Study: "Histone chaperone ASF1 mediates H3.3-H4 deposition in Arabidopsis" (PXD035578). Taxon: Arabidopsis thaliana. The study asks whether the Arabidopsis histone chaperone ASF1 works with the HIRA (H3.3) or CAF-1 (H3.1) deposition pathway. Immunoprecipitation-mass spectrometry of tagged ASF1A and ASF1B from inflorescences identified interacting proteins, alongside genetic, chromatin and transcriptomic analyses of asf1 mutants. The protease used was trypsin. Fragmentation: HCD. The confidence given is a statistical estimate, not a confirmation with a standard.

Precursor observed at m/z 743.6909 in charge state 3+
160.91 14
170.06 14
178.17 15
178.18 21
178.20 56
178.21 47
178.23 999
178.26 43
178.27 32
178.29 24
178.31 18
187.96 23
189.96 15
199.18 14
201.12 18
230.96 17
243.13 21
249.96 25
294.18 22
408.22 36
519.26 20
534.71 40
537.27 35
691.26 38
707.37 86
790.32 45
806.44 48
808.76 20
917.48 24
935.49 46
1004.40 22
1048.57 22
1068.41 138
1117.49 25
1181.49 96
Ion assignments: 294.18 -> y2 +FK, 408.22 -> y3 +N, 537.27 -> y4 +E, 707.37 -> y6 +GI, 806.44 -> y7 +V, 935.49 -> y8 +E, 1048.57 -> y9 +I, 691.26 -> b5, 790.32 -> b6 +V, 1068.41 -> b8 +YD, 534.71 -> b8(2+), 1181.49 -> b9 +L, 519.26 -> y4-18, 917.48 -> y8-18, 1004.40 -> b8-64, 1117.49 -> b9-64
Match: M(ox)YDHQVYDLIEVGIENFK
Assignment confidence: near certain, 99%
Calculated mass: 2228.0460 Da
Bond coverage: 10 of 17
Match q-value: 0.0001
Residues the ladder does not order: M1-Q5, Y7-D8, G13-I14, F17-K18